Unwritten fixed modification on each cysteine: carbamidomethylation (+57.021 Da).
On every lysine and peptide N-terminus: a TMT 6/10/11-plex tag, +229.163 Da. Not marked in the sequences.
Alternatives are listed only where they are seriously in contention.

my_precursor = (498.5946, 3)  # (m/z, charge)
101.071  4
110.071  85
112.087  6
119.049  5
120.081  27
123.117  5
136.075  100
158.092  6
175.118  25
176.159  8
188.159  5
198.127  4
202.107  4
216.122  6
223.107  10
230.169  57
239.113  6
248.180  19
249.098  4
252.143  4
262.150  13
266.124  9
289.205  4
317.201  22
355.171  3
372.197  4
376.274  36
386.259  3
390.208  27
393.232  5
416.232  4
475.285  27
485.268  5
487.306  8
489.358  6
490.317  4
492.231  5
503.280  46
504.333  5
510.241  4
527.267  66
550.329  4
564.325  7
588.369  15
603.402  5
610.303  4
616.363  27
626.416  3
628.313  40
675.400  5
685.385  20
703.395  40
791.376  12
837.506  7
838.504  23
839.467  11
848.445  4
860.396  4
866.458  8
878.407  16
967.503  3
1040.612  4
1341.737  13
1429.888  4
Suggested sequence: SWLSYTHQSR
Reliability: high
PTMs: only the fixed ones; Formula: C64[13C]4H101N18[15N]O19; Calculated monoisotopic mass: 1492.7626 Da; Explained intensity: 73%; Bonds covered: 9 of 9; Protein match: Splicing factor 3B subunit 3 (NEMVEDRAFT_v1g238290, A7RHF3); Residues: 686-695; Observed mass: 1492.762 Da
Fragment matches: 101.071 = imm(Q) | 110.071 = imm(H) | 112.087 = imm(R-NH3) | 136.075 = imm(Y) | 158.092 = y1-NH3 | 175.118 = y1 | 230.169 = intact tag | 239.113 = internal TH | 262.150 = y2 | 266.124 = internal HQ | 289.205 = a1 | 317.201 = b1 | 372.197 = y3-H2O | 390.208 = y3 | 475.285 = a2 | 485.268 = b2-H2O | 503.280 = b2 | 510.241 = y4-NH3 | 527.267 = y4 | 588.369 = a3 | 610.303 = y5-H2O | 616.363 = b3 | 628.313 = y5 | 675.400 = a4 | 685.385 = b4-H2O | 703.395 = b4 | 791.376 = y6 | 848.445 = b5-H2O | 860.396 = y7-H2O | 866.458 = b5 | 878.407 = y7 | 967.503 = b6

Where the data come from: The sample under study is from Nematostella vectensis. Recorded for this sample: material: decellularized mesoglea (extracellular matrix). The proteins underwent trypsin digestion. Instrument used: Q Exactive.